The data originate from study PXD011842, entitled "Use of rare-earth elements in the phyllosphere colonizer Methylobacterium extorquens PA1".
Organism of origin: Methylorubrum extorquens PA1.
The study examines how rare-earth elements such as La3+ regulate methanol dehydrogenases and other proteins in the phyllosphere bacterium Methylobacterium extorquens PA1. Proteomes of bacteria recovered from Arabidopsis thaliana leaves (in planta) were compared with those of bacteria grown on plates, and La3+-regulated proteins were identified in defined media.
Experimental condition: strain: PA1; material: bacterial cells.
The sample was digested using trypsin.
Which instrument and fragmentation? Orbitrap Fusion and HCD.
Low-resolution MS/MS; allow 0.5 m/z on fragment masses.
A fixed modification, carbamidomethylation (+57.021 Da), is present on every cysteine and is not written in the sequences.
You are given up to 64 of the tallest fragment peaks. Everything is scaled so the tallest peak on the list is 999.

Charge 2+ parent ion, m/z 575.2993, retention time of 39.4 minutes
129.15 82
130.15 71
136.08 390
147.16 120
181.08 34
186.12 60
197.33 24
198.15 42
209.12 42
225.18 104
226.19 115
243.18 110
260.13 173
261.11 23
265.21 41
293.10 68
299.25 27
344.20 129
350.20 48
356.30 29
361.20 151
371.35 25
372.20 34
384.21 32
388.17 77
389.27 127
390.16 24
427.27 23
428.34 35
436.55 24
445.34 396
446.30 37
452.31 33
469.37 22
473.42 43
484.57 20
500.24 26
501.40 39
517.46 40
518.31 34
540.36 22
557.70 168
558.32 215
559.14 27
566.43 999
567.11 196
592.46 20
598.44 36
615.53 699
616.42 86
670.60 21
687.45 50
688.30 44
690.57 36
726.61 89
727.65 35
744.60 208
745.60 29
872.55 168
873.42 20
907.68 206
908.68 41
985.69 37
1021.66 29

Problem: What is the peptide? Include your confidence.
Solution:
1. QNYEGLGQIK (prob. 99%)

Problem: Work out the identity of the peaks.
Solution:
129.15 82 y1-H2O
130.15 71 none
136.08 390 imm Y
147.16 120 y1
181.08 34 none
186.12 60 none
197.33 24 none
198.15 42 none
209.12 42 none
225.18 104 b2-H2O
226.19 115 b2-NH3
243.18 110 b2
260.13 173 y2
261.11 23 none
265.21 41 none
293.10 68 none
299.25 27 none
344.20 129 none
350.20 48 none
356.30 29 none
361.20 151 none
371.35 25 y3-NH3
372.20 34 none
384.21 32 none
388.17 77 none
389.27 127 b3-NH3
390.16 24 b3-NH3 M+1
427.27 23 y4-H2O
428.34 35 y4-NH3
436.55 24 none
445.34 396 y4
446.30 37 y4 M+1
452.31 33 none
469.37 22 none
473.42 43 none
484.57 20 none
500.24 26 none
501.40 39 none
517.46 40 none
518.31 34 none
540.36 22 none
557.70 168 none
558.32 215 y5
559.14 27 y5 M+1
566.43 999 parent-H2O++
567.11 196 none
592.46 20 b5
598.44 36 y6-NH3
615.53 699 y6
616.42 86 y6 M+1
670.60 21 none
687.45 50 b6-H2O
688.30 44 none
690.57 36 none
726.61 89 y7-H2O
727.65 35 y7-H2O M+1
744.60 208 y7
745.60 29 y7 M+1
872.55 168 b8-H2O
873.42 20 none
907.68 206 y8
908.68 41 y8 M+1
985.69 37 none
1021.66 29 y9

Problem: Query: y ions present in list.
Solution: y1, y2, y4, y5, y6, y7, y8 and y9.

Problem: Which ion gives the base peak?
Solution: m/z 566.43, ion parent-H2O++, the whole peptide after loss of water.

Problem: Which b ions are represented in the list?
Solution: b2 and b5.